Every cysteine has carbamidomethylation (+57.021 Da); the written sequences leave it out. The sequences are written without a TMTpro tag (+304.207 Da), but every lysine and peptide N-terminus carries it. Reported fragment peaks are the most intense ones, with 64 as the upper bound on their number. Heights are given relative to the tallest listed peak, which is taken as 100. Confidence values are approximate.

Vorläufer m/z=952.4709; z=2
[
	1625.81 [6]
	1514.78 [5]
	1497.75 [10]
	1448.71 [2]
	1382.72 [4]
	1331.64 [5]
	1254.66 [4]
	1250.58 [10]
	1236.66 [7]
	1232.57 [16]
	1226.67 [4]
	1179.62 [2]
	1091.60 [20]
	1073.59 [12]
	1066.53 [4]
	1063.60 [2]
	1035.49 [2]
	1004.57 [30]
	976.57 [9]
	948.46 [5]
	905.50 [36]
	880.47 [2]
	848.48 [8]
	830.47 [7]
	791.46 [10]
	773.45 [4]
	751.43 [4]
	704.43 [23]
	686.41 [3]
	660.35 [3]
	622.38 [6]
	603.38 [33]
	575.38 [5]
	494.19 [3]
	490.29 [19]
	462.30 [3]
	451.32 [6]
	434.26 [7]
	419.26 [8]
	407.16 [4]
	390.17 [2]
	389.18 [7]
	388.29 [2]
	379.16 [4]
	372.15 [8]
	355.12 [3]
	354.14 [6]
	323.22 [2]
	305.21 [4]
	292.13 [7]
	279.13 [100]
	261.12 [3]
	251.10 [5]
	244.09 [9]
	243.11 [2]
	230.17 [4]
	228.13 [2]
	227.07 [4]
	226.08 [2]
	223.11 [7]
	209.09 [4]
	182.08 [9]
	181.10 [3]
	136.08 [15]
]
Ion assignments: 136.08: Y immonium, 182.08: y1, 223.11: internal SY-CO, 244.09: internal QD, 251.10: internal SY, 279.13: y2, 292.13: internal YQ, 305.21: tag ion, 372.15: internal QDQ, 379.16: internal SYQ, 389.18: y3-H2O, 390.17: y3-NH3, 407.16: internal YQD, 419.26: b1, 462.30: a2, 490.29: b2, 494.19: internal SYQD, 575.38: a3, 603.38: b3, 686.41: b4-H2O, 704.43: b4, 773.45: b5-H2O, 791.46: b5, 830.47: b6-H2O, 848.48: b6, 905.50: b7, 976.57: a8, 1004.57: b8, 1063.60: a9, 1073.59: b9-H2O, 1091.60: b9, 1226.67: a10, 1236.66: b10-H2O, 1254.66: b10, 1382.72: b11, 1497.75: b12, 1625.81: b13
Candidate: NAITSGGVSYQDQPY - 0.99
Mods: only the fixed ones
Share of listed intensity explained: 80%
Bond coverage: 14 of 14
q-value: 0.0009
Protein: Four and a half LIM domains protein 1 (FHL1, A0A9F2NR56)
Position in protein: 183-197
Organism: Python bivittatus
Observed mass: 1902.927 Da
Termini: one end was not made by the enzyme
Order not fixed by the main ion series: none

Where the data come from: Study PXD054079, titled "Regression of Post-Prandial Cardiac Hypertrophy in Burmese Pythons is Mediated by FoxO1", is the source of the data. Organism: Python bivittatus. Sample conditions: material: heart ventricle tissue; mixed: pooled feeding timepoints (TMT multiplex). Digestion: trypsin. Acquisition was done on Q Exactive HF-X. Fragment peaks have been charge-reduced to 1+ wherever their charge could be determined.